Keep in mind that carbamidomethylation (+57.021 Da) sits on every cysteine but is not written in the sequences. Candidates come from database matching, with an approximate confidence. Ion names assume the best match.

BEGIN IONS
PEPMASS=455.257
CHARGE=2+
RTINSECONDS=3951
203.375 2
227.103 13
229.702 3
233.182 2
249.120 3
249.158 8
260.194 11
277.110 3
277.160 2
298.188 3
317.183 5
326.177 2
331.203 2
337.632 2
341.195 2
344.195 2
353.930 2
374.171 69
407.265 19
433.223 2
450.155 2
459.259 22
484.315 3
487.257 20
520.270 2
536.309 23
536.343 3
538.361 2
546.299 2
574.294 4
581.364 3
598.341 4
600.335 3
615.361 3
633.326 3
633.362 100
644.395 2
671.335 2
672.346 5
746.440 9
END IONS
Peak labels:
260.194  y2
407.265  y3
536.309  y4
633.362  y5
317.183  y5²⁺
746.440  y6
277.160  b2
615.361  y5-H2O
249.158  a2
227.103  int. PE
374.171  int. PEF
487.257  int. LPEF
Top candidate: YLPEFIK (near certain, 99%)
Mods: none
Calculated mass: 908.5008 Da
Protein match: Dolichol-phosphate mannosyltransferase (dpm1, O14466)
Residues: 104-110
Residues whose order the peaks leave open: I6-K7

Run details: Material from Schizosaccharomyces pombe 927 was analysed. Conditions of this sample: material: mitochondria; extract: anti-cMyc immunoprecipitate. Protease used: trypsin. Mass spectrometer used: timsTOF Pro.